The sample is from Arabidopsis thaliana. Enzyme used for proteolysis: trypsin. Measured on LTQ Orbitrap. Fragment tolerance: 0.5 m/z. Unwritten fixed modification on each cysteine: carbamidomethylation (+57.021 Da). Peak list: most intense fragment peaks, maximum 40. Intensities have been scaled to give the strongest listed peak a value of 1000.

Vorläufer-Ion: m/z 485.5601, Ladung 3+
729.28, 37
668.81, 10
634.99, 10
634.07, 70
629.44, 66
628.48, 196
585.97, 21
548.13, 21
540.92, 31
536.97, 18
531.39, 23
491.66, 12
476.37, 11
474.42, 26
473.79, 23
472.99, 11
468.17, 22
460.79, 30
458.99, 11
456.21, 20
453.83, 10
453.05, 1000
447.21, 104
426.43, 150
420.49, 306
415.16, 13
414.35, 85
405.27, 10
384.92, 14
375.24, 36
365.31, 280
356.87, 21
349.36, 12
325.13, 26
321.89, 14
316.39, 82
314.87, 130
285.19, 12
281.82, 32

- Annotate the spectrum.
  y3 +SIR: 375.24
y4 +V: 474.42
y5 +G: 531.39
y6 +P: 628.48
y6²⁺: 314.87
y10²⁺: 585.97
b6²⁺: 414.35
b9²⁺ +PGV: 540.92
b5-H3PO4²⁺: 281.82
b6-H3PO4: 729.28
b6-H3PO4²⁺: 365.31
precursor-H3PO4³⁺: 453.05
y6 iso1: 629.44

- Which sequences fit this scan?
  KRHS(+79.97)AS(+79.97)PGVSIR - 0.99

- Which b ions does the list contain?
  b6 and b9.

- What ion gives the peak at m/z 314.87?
  The signal at m/z 314.87 corresponds to y6²⁺, namely the last 6 residues (PGVSIR), charge 2+.

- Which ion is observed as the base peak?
  m/z 453.05 = precursor-H3PO4³⁺; the whole peptide after loss of phosphoric acid.

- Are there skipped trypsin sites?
  The enzyme failed to cut after K1 and R2, giving a count of 2.